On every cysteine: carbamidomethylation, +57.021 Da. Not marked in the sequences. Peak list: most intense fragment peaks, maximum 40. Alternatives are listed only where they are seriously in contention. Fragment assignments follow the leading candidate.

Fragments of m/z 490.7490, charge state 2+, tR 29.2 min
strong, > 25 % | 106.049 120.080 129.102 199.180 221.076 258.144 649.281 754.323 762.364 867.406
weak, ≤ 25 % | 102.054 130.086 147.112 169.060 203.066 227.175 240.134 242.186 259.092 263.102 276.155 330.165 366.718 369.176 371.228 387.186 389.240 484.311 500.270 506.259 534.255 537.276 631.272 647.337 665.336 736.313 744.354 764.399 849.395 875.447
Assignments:
106.049 y1+
221.076 y2+
754.323 y6+
867.406 y7+
227.175 b2+
484.311 b4+
875.447 b7+
203.066 y2-H2O+
736.313 y6-H2O+
849.395 y7-H2O+
199.180 a2+
240.134 int KE-H2O
242.186 int LK
258.144 int KE
259.092 int EE
263.102 int FD
369.176 int KEE-H2O
371.228 int LKE
387.186 int KEE
500.270 int LKEE
534.255 int KEEF
102.054 immonium E
120.080 immonium F
Assignment: ILKEEFDS [confident, 98%]
Chemical formula: C44H69N9O16
Calculated mass: 979.4862 Da
Error: -2.8 ppm
Intensity explained: 66%
Bonds covered: 5 of 7
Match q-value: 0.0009
Protein match: Transcription termination/antitermination protein NusA (nusA, A5FJF8)
Taxon: Flavobacterium johnsoniae
Measured neutral mass: 979.483 Da
Order not shown by the fragments: K3-E4, E5-F6

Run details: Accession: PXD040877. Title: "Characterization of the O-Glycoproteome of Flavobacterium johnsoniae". The sample was obtained from Flavobacterium johnsoniae UW101. Enzymatic digestion was performed using trypsin. Mass spectrometer: Orbitrap Fusion Lumos.